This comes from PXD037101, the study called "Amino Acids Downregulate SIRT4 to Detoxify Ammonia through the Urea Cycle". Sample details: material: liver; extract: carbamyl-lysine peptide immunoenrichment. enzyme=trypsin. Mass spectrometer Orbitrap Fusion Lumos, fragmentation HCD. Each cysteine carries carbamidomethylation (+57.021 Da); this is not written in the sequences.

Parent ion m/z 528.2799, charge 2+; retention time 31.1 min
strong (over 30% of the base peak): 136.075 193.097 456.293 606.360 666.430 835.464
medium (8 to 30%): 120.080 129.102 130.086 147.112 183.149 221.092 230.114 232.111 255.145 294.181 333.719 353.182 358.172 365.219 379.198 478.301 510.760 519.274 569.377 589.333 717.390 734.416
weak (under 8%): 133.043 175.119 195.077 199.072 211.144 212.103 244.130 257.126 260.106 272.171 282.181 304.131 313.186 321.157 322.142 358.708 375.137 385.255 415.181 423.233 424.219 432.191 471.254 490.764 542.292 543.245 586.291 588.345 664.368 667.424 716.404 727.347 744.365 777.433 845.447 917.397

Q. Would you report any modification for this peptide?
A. None.

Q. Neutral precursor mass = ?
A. 1054.545 Da, from (m/z − 1.00728) × 2.

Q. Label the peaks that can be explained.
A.
  147.112 y_1
  294.181 y_2
  365.219 y_3
  478.301 y_4
  606.360 y_5
  734.416 y_6
  835.464 y_7
  221.092 b_2
  322.142 b_3
  129.102 y_1-H2O
  130.086 y_1-NH3
  589.333 y_5-NH3
  717.390 y_6-NH3
  490.764 y_8-H2O++
  304.131 b_3-H2O
  432.191 b_4-H2O
  744.365 b_7-H2O
  193.097 a_2
  519.274 prec-H2O++
  212.103 TQ-H2O internal
  230.114 TQ internal
  257.126 QQ internal
  313.186 QLA internal
  358.172 TQQ internal
  471.254 TQQL internal
  120.080 immonium F
  136.075 immonium Y

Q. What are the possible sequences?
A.
1. GYTQQLAFK (confident)

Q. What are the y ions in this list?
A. y1, y2, y3, y4, y5, y6 and y7.

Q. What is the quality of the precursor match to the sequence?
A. Theoretical m/z = 528.2796, thus error = +0.5 ppm.